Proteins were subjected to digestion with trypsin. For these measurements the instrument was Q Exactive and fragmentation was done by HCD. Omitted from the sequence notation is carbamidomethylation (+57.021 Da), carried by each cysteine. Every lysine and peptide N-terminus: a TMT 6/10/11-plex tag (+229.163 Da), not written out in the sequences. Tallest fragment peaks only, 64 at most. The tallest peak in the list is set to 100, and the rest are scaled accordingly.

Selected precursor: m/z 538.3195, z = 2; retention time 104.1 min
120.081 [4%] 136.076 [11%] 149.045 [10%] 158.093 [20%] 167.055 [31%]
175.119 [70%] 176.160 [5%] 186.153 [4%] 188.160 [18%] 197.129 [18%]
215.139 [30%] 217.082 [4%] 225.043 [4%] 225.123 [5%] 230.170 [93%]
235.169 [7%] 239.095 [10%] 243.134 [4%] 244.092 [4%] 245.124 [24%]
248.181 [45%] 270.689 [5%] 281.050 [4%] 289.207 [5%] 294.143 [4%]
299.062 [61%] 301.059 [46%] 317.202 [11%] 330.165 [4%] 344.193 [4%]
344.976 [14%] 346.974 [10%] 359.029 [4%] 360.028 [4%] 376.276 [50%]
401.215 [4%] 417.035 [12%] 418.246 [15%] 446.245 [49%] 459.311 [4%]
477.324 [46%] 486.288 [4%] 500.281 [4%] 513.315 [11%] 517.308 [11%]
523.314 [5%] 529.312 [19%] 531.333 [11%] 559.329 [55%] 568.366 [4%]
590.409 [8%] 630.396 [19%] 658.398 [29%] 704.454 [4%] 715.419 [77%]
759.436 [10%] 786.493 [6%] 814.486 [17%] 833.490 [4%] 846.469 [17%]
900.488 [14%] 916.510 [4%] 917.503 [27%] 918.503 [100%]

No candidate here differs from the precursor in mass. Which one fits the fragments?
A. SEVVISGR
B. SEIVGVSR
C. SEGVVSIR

It's B: SEIVGVSR. Compare the matched b and y ions: 6 for A, 11 for B and 5 for C.

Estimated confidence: secure
Fragment ions: 158.093: y1-NH3 | 175.119: y1 | 230.170: cleaved tag | 245.124: y2-NH3 | 289.207: a1 | 317.202: b1 | 344.193: y3-NH3 | 401.215: y4-NH3 | 418.246: y4 | 446.245: b2 | 500.281: y5-NH3 | 517.308: y5 | 529.312: precursor-H2O++ | 531.333: a3 | 559.329: b3 | 630.396: y6 | 658.398: b4 | 715.419: b5 | 759.436: y7 | 786.493: a6 | 814.486: b6